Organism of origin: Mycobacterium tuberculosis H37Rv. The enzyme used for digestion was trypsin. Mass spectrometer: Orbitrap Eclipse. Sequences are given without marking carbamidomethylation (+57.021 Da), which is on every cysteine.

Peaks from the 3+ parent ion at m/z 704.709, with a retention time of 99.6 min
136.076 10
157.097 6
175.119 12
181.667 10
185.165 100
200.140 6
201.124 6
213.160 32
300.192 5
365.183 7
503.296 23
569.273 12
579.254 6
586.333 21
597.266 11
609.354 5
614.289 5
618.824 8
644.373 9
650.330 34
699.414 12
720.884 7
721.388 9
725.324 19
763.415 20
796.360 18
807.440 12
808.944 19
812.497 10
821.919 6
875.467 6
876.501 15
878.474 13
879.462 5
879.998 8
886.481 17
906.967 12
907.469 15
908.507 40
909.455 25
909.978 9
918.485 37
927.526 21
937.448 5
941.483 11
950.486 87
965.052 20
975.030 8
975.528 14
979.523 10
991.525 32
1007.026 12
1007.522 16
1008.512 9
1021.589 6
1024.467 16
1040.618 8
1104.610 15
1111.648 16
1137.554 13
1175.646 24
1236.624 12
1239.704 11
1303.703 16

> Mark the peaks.
mz,ion
175.119,y1
503.296,y4
650.330,y5
763.415,y6
876.501,y7
991.525,y8
1104.610,y9
1175.646,y10
1303.703,y11
720.884,y12 2+
821.919,y14 2+
906.967,y16 2+
950.486,y17 2+
1007.026,y18 2+
213.160,b2
300.192,b3
1008.512,b10
1236.624,b12
586.333,y5-CH4SO
699.414,y6-CH4SO
812.497,y7-CH4SO
927.526,y8-CH4SO
1040.618,y9-CH4SO
1111.648,y10-CH4SO
1239.704,y11-CH4SO
918.485,y17-CH4SO 2+
941.483,y17-H2O 2+
975.030,y18-CH4SO 2+
185.165,a2
201.124,int(LS)
721.388,y12 2+ M+1
907.469,y16 2+ M+1
975.528,y18-CH4SO 2+ M+1
1007.522,y18 2+ M+1

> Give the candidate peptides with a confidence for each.
VLSGLDSHQAIDLLM(ox)SQLR
Posterior probability: 99%

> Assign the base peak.
The ion observed at m/z 185.165 is a2. It represents the first 2 residues (VL), charge 1+, minus CO.

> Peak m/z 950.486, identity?
Ion y17 2+ is the peak at m/z 950.486: the last 17 residues (SGLDSHQAIDLLMSQLR), charge 2+.

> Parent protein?
Transcription termination factor Rho (rho, P9WHF3), residues 561 to 579.